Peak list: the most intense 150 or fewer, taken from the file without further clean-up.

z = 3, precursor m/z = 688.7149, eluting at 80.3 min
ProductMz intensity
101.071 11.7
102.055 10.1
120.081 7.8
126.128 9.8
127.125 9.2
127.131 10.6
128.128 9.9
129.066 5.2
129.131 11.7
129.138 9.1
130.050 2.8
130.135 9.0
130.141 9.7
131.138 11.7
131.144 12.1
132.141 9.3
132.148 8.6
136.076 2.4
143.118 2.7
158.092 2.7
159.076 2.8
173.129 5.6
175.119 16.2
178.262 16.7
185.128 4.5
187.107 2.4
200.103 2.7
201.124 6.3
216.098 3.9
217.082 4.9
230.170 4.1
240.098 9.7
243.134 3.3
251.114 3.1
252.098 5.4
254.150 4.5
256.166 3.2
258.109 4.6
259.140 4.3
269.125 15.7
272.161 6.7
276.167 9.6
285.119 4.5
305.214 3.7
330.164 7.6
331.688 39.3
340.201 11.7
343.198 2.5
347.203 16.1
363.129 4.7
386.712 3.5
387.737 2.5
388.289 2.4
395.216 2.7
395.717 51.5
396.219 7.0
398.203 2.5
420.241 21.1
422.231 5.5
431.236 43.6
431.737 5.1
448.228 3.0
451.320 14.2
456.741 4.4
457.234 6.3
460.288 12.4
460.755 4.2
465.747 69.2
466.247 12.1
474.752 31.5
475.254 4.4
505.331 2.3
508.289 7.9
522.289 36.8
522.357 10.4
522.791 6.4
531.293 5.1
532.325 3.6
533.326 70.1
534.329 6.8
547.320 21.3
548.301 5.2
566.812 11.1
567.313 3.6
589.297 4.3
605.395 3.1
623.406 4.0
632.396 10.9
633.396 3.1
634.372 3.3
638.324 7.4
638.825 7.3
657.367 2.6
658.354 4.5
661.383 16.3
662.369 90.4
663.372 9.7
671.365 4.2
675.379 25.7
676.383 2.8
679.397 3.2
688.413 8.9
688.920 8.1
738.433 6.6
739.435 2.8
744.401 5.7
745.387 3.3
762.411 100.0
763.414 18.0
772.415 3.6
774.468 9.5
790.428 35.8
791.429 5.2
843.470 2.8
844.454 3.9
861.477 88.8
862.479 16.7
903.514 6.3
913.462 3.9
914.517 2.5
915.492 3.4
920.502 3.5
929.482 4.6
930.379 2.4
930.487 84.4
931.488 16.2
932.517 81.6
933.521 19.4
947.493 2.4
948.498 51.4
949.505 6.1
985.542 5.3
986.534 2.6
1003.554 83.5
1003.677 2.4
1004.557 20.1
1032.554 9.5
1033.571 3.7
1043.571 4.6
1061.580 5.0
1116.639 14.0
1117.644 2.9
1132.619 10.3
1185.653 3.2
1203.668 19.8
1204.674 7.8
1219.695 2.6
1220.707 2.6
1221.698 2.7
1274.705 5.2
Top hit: [+304.2071]-DIEQASLAAVSQSLATR (99%)
Mods: a TMTpro tag on the N-terminus; Formula: C81[13C]7H151N23[15N]2O31; Theoretical neutral mass: 2063.1183 Da; Precursor error: +2.2 ppm; Share of listed intensity explained: 59%; Cleavages seen: 14 of 16; Protein match: Talin-2 (Tln2, Q71LX4); Observed mass: 2063.123 Da; Residues the ladder does not order: A5-S6, A9-V10
Assignments: 101.071: immonium Q; 102.055: immonium E; 126.128: tag reporter; 127.125: tag reporter; 127.131: tag reporter; 128.128: tag reporter; 129.131: tag reporter; 129.138: tag reporter; 130.135: tag reporter; 130.141: tag reporter; 131.138: tag reporter; 131.144: tag reporter; 132.141: tag reporter; 132.148: tag reporter; 158.092: y1-NH3+; 159.076: internal AS; 173.129: internal SL-CO; 175.119: y1+; 185.128: internal LA; 187.107: internal VS; 200.103: internal QA; 201.124: internal SL; 216.098: internal SQ; 240.098: internal EQ-H2O; 243.134: internal IE; 254.150: internal ASL-H2O; 256.166: internal LAA; 258.109: internal EQ; 259.140: y2-NH3+; 272.161: internal ASL; 276.167: y2+; 305.214: whole tag; 343.198: internal ASLA; 347.203: y3+; 420.241: b1+; 460.288: y4+; 505.331: a2+; 533.326: b2+; 534.329: b2+ 13C; 547.320: y5+; 634.372: a3+; 657.367: y6-H2O+; 658.354: y6-NH3+; 662.369: b3+; 663.372: b3+ 13C; 675.379: y6+; 676.383: y6+ 13C; 744.401: y7-H2O+; 745.387: y7-NH3+; 762.411: y7+; 763.414: y7+ 13C; 772.415: b4-H2O+; 790.428: b4+; 791.429: b4+ 13C; 843.470: y8-H2O+; 915.492: y9-NH3+; 920.502: a6+; 930.487: b6-H2O+; 931.488: b6-H2O+ 13C; 932.517: y9+; 933.521: y9+ 13C; 948.498: b6+; 949.505: b6+ 13C; 985.542: y10-H2O+; 1003.554: y10+; 1004.557: y10+ 13C; 1043.571: b7-H2O+; 1061.580: b7+; 1116.639: y11+; 1117.644: y11+ 13C; 1132.619: b8+; 1185.653: b9-H2O+; 1274.705: y13+

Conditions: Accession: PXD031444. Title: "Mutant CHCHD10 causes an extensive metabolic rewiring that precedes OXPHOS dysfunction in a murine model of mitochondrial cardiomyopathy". The biological source of the sample is Mus musculus. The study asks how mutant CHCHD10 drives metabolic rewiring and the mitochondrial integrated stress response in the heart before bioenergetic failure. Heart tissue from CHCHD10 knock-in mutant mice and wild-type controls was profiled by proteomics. Conditions of this sample: material: heart. Enzymatic digestion was performed using trypsin. Note that the data were acquired on Orbitrap Fusion Lumos with HCD fragmentation.